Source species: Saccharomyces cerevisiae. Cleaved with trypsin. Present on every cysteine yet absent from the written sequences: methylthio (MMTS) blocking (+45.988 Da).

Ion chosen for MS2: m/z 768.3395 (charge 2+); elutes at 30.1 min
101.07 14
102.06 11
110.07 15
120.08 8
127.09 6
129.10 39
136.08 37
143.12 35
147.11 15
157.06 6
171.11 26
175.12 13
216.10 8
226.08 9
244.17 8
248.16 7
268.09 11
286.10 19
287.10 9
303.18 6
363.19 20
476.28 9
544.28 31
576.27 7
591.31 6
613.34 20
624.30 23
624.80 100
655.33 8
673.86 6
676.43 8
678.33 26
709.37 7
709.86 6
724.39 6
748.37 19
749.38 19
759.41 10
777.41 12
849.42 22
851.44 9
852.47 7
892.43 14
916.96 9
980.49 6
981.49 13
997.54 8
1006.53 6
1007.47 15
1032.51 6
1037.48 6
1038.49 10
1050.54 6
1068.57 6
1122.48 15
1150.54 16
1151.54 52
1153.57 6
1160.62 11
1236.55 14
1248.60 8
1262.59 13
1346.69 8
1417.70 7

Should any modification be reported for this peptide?
No, none to report.

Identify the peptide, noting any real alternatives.
GLENDDDVSDITDK - firm

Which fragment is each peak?
* 129.10 = y1-H2O
* 143.12 = a2
* 678.33 = y6
* 171.11 = b2
* 363.19 = y3
* 1122.48 = y10
* 147.11 = y1
* 1007.47 = y9
* 892.43 = y8
* 1236.55 = y11
* 777.41 = y7
* 102.06 = Imm-E
* 759.41 = y7-H2O
* 476.28 = y4
* 591.31 = y5

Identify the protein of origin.
Sphingolipid long chain base-responsive protein PIL1 (PIL1, P53252), residues 90 to 103.

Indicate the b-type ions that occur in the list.
b2.

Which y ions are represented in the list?
y1, y3, y4, y5, y6, y7, y8, y9, y10 and y11.